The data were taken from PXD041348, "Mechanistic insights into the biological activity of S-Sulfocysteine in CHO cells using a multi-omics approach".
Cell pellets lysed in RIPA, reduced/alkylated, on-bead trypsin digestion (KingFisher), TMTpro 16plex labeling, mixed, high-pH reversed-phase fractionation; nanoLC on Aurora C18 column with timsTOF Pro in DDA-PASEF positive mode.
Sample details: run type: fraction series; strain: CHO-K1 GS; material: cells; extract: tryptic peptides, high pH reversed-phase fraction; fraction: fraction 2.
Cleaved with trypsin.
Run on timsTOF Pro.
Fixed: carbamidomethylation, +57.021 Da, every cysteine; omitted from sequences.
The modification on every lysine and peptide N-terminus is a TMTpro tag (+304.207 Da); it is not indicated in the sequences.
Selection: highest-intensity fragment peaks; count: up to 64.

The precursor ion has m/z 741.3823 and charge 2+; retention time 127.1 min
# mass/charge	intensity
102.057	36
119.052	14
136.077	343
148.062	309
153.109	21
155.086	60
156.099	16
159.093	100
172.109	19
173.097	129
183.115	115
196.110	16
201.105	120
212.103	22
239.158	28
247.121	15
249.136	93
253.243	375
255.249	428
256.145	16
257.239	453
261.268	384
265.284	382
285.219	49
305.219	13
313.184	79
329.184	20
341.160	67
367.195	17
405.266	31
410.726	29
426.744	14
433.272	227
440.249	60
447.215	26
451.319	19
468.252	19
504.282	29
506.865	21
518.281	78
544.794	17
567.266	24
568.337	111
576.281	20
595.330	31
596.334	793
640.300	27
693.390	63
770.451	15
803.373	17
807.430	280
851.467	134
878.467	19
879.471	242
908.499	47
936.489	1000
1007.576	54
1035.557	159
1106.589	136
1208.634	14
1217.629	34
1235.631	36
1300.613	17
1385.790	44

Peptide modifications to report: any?
No reportable modification.

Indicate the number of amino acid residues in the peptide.
Residue count: 10.

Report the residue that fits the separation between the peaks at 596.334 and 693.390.
The gap amounts to 97.056; the matching residue is proline (P) at residue mass 97.053.

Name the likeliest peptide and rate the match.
{"QYPWGVAEVE": "confident"}

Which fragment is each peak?
936.489 b5 | 596.334 b2 | 136.077 imm(Y) | 148.062 y1 | 879.471 b4 | 433.272 b1 | 1035.557 b6 | 1106.589 b7 | 851.467 a4 | 568.337 a2 | 159.093 imm(W) | 341.160 int(PWG) | 693.390 b3 | 908.499 a5 | 1235.631 b8 | 1217.629 b8-H2O | 447.215 y4

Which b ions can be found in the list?
b1, b2, b3, b4, b5, b6, b7 and b8.

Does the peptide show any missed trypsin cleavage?
Missed cleavages: none.